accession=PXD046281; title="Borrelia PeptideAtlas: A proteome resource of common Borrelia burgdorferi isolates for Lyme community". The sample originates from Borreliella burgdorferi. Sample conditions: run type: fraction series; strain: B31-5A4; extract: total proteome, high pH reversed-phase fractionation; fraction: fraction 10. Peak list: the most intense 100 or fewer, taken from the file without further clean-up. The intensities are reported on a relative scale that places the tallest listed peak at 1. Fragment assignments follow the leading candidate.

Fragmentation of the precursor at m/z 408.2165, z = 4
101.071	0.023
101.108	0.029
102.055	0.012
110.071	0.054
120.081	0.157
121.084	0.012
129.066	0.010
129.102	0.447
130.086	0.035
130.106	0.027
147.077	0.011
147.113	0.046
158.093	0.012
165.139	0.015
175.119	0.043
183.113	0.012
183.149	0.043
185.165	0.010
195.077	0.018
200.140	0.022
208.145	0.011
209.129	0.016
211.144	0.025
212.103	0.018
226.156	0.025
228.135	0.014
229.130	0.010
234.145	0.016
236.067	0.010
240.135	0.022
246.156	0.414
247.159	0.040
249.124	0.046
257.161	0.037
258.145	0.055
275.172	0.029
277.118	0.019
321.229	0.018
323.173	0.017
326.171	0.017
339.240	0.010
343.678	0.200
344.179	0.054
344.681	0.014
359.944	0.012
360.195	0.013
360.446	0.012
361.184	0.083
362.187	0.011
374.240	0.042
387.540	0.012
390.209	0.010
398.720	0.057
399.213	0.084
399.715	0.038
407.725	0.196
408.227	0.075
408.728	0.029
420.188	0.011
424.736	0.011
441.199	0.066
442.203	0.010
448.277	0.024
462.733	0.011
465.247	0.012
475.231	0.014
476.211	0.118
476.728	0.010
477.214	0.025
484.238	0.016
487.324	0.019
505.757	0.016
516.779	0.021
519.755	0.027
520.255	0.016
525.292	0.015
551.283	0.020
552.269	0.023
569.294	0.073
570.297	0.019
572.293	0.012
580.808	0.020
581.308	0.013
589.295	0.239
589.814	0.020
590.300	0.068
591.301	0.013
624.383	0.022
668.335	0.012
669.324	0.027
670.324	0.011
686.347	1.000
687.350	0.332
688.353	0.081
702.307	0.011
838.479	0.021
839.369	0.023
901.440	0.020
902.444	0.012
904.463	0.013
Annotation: no ion series assigned
Candidates: none found
Observed mass: 1628.837 Da